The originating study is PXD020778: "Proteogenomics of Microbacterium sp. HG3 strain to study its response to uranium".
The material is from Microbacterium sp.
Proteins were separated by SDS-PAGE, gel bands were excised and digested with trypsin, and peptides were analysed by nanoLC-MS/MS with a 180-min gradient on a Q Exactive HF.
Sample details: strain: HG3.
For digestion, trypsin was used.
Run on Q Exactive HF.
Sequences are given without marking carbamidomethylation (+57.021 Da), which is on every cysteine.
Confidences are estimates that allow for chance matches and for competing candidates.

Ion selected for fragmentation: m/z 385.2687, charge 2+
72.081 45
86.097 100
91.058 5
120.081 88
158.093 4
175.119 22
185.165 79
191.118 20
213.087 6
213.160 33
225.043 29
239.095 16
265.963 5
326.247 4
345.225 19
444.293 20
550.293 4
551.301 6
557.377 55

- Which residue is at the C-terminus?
  It is arginine (R).

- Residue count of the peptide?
  Residue count: 7.

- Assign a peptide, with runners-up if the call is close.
  LVLVLGR
P(correct): 0.95
Other candidates: none in contention

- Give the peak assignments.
  y1 175.119 | y3 345.225 | y4 444.293 | y5 557.377 | b2 213.160 | b3 326.247 | y1-NH3 158.093 | a2 185.165 | immonium V 72.081 | immonium L/I 86.097

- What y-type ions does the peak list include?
  y1, y3, y4 and y5.

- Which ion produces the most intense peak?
  m/z: 86.097 | Ion: immonium L/I | Description: the immonium ion of leucine or isoleucine